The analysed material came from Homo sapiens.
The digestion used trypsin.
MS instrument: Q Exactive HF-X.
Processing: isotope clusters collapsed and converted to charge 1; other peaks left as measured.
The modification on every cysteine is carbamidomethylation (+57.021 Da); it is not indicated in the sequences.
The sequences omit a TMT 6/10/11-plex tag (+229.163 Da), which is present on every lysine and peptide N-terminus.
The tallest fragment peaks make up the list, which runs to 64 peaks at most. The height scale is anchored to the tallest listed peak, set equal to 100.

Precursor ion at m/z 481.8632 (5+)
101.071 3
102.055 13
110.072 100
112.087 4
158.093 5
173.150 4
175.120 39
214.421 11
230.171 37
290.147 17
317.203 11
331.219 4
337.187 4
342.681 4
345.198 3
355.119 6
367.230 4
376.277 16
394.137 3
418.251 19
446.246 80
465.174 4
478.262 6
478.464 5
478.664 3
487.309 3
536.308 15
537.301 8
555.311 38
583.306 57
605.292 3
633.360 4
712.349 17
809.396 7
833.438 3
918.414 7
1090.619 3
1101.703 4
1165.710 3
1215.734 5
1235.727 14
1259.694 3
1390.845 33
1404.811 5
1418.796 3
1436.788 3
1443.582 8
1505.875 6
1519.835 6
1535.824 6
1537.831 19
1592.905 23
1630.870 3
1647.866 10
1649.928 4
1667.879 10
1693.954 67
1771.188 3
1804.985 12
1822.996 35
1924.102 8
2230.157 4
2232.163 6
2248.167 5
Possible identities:
1. SEHETSDAKKSVEDR, probability 0.99
Elemental formula: C92[13C]12H172N25[15N]3O36 | Intensity explained: 72% | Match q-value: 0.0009 | Stretches of unproven order: A8-K10, S11-E13
Fragment matches:
101.071 3 none
102.055 13 Imm-E
110.072 100 Imm-H
112.087 4 Imm-R-NH3
158.093 5 y1-NH3
173.150 4 none
175.120 39 y1
214.421 11 none
230.171 37 whole tag
290.147 17 y2
317.203 11 b1
331.219 4 none
337.187 4 none
342.681 4 none
345.198 3 none
355.119 6 none
367.230 4 none
376.277 16 none
394.137 3 none
418.251 19 a2
446.246 80 b2
465.174 4 none
478.262 6 precursor-H2O^5
478.464 5 precursor-NH3^5
478.664 3 precursor-NH3^5 13C
487.309 3 none
536.308 15 none
537.301 8 none
555.311 38 a3
583.306 57 b3
605.292 3 y5
633.360 4 none
712.349 17 b4
809.396 7 none
833.438 3 none
918.414 7 none
1090.619 3 none
1101.703 4 none
1165.710 3 none
1215.734 5 none
1235.727 14 none
1259.694 3 none
1390.845 33 y8
1404.811 5 none
1418.796 3 none
1436.788 3 none
1443.582 8 none
1505.875 6 y9
1519.835 6 none
1535.824 6 none
1537.831 19 none
1592.905 23 y10
1630.870 3 none
1647.866 10 none
1649.928 4 none
1667.879 10 none
1693.954 67 y11
1771.188 3 none
1804.985 12 y12-H2O
1822.996 35 y12
1924.102 8 none
2230.157 4 none
2232.163 6 none
2248.167 5 none